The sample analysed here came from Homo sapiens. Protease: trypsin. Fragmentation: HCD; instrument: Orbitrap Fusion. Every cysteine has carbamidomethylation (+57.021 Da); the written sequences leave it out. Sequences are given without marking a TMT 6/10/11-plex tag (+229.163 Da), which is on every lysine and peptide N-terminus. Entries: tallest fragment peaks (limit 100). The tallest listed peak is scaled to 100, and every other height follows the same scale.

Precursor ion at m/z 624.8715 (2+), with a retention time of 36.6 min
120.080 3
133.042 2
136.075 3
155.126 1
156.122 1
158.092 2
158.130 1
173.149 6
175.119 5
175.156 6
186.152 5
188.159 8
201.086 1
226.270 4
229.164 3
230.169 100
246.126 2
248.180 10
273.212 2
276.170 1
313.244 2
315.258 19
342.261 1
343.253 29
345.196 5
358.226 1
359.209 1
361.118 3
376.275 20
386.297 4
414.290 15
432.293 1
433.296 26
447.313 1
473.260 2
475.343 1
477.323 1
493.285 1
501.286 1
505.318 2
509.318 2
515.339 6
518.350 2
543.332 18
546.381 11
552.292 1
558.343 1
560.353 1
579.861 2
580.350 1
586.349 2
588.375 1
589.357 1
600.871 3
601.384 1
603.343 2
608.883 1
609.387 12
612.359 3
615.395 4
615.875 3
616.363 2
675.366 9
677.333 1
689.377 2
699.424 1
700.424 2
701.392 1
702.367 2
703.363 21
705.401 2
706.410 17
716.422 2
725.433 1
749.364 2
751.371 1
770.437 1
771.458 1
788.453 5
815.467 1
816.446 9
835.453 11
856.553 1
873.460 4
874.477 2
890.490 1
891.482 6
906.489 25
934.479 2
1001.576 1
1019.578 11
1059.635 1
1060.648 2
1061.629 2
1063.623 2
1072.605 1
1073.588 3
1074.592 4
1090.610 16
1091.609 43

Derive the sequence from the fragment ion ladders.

The precursor ion (m/z 624.8715, charge 2+) has a neutral mass of 1247.728 Da.

From the C-terminus, the y series, with water plus one proton (19.018) as its origin:
y1 376.275: +357.257 = K(+229.16)
y2 433.296: +57.021 = G
y3 546.381: +113.085 = L/I
y4 706.410: +160.029 = C(+57.02)
y5 835.453: +129.043 = E
y6 906.489: +71.036 = A
From the last y ion to the whole peptide (MH+): 342.25 = L/I with the terminal +229.16

In the b series, reading runs from the N-terminus and begins at a proton (1.007):
b1 343.253: +342.246 = L/I with the terminal +229.16
b2 414.290: +71.037 = A
b3 543.332: +129.042 = E
b4 703.363: +160.031 = C(+57.02)
b5 816.446: +113.083 = L/I
b6 873.460: +57.014 = G
Subtracting water and the last b ion from MH+: 357.27 = K(+229.16)

Matched peptide: LAECIGK. Calculated mass: 1247.731 Da. The masses do not tell L from I, so that choice is not read from the ladders.

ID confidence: 0.99
Ions assigned: 230.169 -> tag ion | 343.253 -> b1 | 433.296 -> y2 | 906.489 -> y6 | 703.363 -> b4 | 376.275 -> y1 | 315.258 -> a1 | 543.332 -> b3 | 706.410 -> y4 | 414.290 -> b2 | 835.453 -> y5 | 546.381 -> y3 | 816.446 -> b5 | 675.366 -> a4 | 515.339 -> a3 | 788.453 -> a5 | 345.196 -> y4-NH3^2 | 386.297 -> a2 | 873.460 -> b6 | 361.118 -> int. AEC | 616.363 -> precursor-NH3^2 | 133.042 -> C(cam) immonium | 689.377 -> y4-NH3 | 201.086 -> int. AE